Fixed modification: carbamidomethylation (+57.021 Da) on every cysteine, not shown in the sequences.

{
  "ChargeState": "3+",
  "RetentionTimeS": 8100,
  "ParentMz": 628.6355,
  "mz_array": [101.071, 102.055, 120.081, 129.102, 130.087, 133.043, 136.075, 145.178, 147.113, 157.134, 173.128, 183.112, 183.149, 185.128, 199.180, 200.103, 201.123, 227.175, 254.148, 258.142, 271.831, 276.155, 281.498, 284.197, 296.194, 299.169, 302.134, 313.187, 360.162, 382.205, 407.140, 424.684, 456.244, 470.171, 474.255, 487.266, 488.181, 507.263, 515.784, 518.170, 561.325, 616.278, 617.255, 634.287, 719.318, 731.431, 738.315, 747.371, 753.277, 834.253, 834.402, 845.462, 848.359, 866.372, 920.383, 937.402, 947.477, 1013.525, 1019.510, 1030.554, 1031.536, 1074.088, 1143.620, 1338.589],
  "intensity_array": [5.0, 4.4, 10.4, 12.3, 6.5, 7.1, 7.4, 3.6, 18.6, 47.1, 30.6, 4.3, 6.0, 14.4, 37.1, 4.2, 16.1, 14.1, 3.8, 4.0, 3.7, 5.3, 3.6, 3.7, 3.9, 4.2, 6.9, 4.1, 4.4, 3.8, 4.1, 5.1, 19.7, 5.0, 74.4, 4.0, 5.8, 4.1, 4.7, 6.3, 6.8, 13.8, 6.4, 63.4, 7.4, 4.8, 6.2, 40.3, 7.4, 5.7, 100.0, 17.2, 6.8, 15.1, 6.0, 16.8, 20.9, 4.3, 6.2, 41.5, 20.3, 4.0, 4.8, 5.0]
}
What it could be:
  AIQCYTEAISLCPTEK (99%)
Formula: C80H130N20O28S2 | Precursor mass error: +2.2 ppm | Explained intensity: 68% | Protein: Mitochondrial import receptor subunit TOM70 (TOMM70, O94826)
Ions assigned: 101.071 imm. Q | 102.055 imm. E | 129.102 y1-H2O | 130.087 y1-NH3 | 133.043 imm. C(cam) | 136.075 imm. Y | 147.113 y1 | 157.134 a2 | 173.128 IS-CO internal | 183.112 IS-H2O internal | 185.128 b2 | 201.123 IS internal | 258.142 y2-H2O | 276.155 y2 | 302.134 TEA internal | 313.187 b3 | 456.244 y4-H2O | 474.255 y4 | 488.181 CPTE internal | 616.278 y5-H2O | 617.255 y5-NH3 | 634.287 y5 | 719.318 b6-H2O | 747.371 y6 | 834.402 y7 | 848.359 b7-H2O | 866.372 b7 | 920.383 b8-NH3 | 937.402 b8 | 947.477 y8

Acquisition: Origin (species): Homo sapiens. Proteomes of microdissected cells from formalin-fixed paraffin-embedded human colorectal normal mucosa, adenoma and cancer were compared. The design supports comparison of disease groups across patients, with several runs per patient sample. Recorded for this sample: material: colorectal tissue, microdissected cells (FFPE); clinical group: cancer. Tandem mass spectra were obtained by HCD.